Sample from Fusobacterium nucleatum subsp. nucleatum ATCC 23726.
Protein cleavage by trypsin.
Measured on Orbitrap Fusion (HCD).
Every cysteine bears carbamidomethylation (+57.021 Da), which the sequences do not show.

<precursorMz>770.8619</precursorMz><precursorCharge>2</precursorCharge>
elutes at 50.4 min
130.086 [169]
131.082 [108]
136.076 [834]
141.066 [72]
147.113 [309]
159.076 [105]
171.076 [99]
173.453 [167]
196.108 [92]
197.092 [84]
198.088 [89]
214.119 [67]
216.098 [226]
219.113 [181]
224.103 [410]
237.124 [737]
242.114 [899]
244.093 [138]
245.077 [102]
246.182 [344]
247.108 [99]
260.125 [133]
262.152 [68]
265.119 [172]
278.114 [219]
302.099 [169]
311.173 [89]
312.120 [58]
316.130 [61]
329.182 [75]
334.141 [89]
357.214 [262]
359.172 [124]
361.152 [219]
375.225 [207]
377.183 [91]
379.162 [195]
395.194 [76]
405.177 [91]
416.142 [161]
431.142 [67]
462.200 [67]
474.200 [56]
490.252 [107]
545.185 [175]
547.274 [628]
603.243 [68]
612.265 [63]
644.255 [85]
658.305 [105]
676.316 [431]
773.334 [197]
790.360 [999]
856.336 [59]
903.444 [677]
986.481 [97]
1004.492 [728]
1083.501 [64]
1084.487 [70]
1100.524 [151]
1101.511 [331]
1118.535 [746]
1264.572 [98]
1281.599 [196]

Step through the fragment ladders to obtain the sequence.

Precursor record: m/z 770.8619 | charge 2+ | neutral mass 1539.709 Da.

From the C-terminus, the y series, with water plus one proton (19.018) as its origin:
y1 147.113: +128.095 = K
y2 246.182: +99.069 = V
y3 375.225: +129.043 = E
y4 490.252: +115.027 = D
y5 547.274: +57.022 = G
y6 676.316: +129.042 = E
y7 790.360: +114.044 = N
y8 903.444: +113.084 = L/I
y9 1004.492: +101.048 = T
y10 1118.535: +114.043 = N
y11 1281.599: +163.064 = Y
What remains between the final y ion and the whole peptide (MH+)? 259.12 = a gap that could be C(+57.02) + V, or K + M, or M + Q

b series from the N-terminal end, starting value H+ (1.007):
b2 159.076: +158.069 = a gap that could be A + S, or G + T
b3 260.125: +101.049 = T

Together the steps give <158.069>TYNTLNEGDEVK, with each open stretch written as its mass. Each L may be isoleucine.

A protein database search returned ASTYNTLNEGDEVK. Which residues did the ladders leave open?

The gap of 158.069 is AS, calculated 158.069.
Its calculated mass is 1539.705 Da, and the precursor gives 1539.709.

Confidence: 0.99
Labelled peaks: y7 = 790.360, b3-H2O = 242.114, Imm-Y = 136.076, y10 = 1118.535, internal-TY-CO = 237.124, y9 = 1004.492, y8 = 903.444, y5 = 547.274, y6 = 676.316, y2 = 246.182, y10-NH3 = 1101.511, y1 = 147.113, y3-H2O = 357.214, internal-NT = 216.098, internal-TYN-H2O = 361.152, internal-YN = 278.114, y3 = 375.225, y7-NH3 = 773.334, y11 = 1281.599, internal-TYN = 379.162, internal-TY = 265.119, y1-NH3 = 130.086, internal-EGD = 302.099, internal-NEGD = 416.142, y10-H2O = 1100.524, internal-NE = 244.093, b3 = 260.125, a2 = 131.082, y4 = 490.252, y6-H2O = 658.305, b2 = 159.076, internal-DE = 245.077, internal-TY-H2O = 247.108, y11-NH3 = 1264.572, y9-H2O = 986.481, b4-H2O = 405.177, internal-NTL-H2O = 311.173, internal-NT-H2O = 198.088, internal-NTL = 329.182, b2-H2O = 141.066, internal-EGDE = 431.142